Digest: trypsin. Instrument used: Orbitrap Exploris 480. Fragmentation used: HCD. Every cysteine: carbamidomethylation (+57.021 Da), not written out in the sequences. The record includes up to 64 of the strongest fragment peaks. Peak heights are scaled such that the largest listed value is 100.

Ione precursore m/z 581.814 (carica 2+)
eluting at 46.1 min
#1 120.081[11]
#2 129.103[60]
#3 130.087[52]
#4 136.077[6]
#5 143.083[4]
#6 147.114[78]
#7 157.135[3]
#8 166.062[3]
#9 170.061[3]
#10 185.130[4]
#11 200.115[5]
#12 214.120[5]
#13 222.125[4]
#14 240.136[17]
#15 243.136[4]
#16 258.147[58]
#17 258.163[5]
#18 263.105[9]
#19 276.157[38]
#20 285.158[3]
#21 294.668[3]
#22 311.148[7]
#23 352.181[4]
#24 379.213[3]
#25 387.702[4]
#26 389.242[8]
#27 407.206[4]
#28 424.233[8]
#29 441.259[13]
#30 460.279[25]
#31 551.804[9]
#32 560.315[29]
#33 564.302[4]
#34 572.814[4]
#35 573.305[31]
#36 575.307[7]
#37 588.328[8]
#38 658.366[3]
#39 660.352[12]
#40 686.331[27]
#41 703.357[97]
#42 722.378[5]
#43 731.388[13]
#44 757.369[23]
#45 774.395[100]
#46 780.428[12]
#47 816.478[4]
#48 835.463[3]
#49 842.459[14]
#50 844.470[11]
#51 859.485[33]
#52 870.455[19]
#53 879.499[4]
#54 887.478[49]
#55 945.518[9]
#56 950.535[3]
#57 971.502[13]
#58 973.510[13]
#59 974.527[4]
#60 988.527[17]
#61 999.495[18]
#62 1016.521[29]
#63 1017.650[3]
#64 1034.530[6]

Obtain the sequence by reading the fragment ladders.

Neutral mass 1161.613 Da (precursor m/z 581.814, 2+).

From a start of water plus a proton (19.018), the y ions read from the C-terminal end:
y1 147.114: +128.096 = K
y2 276.157: +129.043 = E
y3 389.242: +113.085 = L/I
y4 460.279: +71.037 = A
y5 575.307: +115.028 = D
y6 722.378: +147.071 = F
y7 835.463: +113.085 = L/I
Gap from the last y ion to MH+: 327.16 = an unread stretch

b ladder (N-terminus first), start = proton (1.007):
b ion 200.115: +199.108 = a gap (could be A + Q, in either order)
b ion 441.259: +241.144 = a gap (could be L/I + Q, in either order)
b ion 588.328: +147.069 = F
b ion 703.357: +115.029 = D
b ion 774.395: +71.038 = A
b ion 887.478: +113.083 = L/I
b ion 1016.521: +129.043 = E
Step from the last b ion to MH+ less water: 128.09 = K

The complement of y 835.463 lies 128.05 from b 200.115: Q

Sequence with mass gaps: <199.108>QLFDALEK. Any L could be I.

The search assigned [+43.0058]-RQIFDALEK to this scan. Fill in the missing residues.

The gap of 199.108 is [+43.0058]-R, calculated 199.107.
Whole peptide: calculated 1161.614 Da, measured 1161.613.

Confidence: 90%
Ions assigned: 120.08 (F immonium), 129.10 (y1-H2O), 130.09 (y1-NH3), 147.11 (y1), 157.14 (int AL-CO), 185.13 (int AL), 200.12 (b1), 243.14 (int LE), 258.15 (y2-H2O), 263.11 (int FD), 276.16 (y2), 294.67 (b4++), 311.15 (b2-NH3), 352.18 (b5++), 387.70 (b6++), 389.24 (y3), 424.23 (b3-NH3), 441.26 (b3), 460.28 (y4), 572.81 (prec-H2O++), 573.31 (prec-NH3++), 575.31 (y5), 588.33 (b4), 686.33 (b5-NH3), 703.36 (b5), 722.38 (y6), 757.37 (b6-NH3), 774.40 (b6), 835.46 (y7), 859.49 (a7), 870.46 (b7-NH3), 887.48 (b7), 945.52 (y8-H2O), 988.53 (a8), 999.50 (b8-NH3), 1016.52 (b8)